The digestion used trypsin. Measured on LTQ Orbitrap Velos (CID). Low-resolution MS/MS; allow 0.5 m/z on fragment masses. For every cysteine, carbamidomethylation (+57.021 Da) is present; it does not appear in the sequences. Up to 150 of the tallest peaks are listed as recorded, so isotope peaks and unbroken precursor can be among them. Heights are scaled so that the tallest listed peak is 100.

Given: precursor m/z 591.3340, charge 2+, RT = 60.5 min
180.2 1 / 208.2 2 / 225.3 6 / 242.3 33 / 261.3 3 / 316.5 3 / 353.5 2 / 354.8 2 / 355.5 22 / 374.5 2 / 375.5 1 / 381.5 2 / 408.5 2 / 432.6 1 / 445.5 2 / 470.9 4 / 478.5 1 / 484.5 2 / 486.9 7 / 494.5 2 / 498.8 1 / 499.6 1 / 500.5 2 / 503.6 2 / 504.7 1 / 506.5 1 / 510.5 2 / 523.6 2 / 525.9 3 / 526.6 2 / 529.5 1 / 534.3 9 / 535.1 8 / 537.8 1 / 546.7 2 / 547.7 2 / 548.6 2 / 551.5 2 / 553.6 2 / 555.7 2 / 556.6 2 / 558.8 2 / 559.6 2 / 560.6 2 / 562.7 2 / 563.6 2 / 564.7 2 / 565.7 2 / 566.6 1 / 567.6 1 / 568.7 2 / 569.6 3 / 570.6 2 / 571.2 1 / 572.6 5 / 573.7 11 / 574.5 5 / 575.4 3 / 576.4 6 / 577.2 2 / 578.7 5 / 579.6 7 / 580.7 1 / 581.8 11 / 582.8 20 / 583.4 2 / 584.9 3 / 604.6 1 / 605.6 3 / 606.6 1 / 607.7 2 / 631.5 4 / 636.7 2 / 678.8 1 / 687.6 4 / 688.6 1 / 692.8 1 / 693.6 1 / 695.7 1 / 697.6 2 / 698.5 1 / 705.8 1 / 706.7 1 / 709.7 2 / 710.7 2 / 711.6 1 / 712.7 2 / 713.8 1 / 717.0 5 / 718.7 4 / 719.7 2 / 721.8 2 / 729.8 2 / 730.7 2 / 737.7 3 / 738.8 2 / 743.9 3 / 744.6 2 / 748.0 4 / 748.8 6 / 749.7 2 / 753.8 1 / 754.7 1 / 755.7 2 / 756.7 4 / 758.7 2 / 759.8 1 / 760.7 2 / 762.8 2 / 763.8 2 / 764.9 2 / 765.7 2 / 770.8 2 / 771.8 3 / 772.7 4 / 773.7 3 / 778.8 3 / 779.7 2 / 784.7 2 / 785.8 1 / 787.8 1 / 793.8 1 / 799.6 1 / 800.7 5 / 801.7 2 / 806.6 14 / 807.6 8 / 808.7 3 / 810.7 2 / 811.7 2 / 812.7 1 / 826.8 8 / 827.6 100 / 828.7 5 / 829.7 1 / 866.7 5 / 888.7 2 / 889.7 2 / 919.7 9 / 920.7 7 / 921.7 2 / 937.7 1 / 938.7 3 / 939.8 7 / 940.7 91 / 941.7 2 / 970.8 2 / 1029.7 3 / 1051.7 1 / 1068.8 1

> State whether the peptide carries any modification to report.
Reportable modification: yes; a heavy SILAC label on K9.

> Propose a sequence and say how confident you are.
LQLPVWEYK[Label:13C(6)] [99%]

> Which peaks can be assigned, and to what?
827.6 [y6], 940.7 [y7], 242.3 [b2], 355.5 [b3], 582.8 [p-H2O++], 534.3 [b5-NH3], 225.3 [b2-NH3], 828.7 [y6 M+1], 866.7 [b7], 631.5 [y4], 737.7 [b6], 1029.7 [b8], 551.5 [b5], 941.7 [y7 M+1], 445.5 [y3], 738.8 [b6 M+1]

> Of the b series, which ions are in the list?
b2, b3, b5, b6, b7 and b8.

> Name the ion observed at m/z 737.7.
The ion b6 gives the peak at m/z 737.7; it corresponds to the first 6 residues (LQLPVW), charge 1+.

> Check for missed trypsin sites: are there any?
It has none.

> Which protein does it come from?
ATP-dependent RNA helicase DHX15 (DHX15, O43143), residues 135 to 143.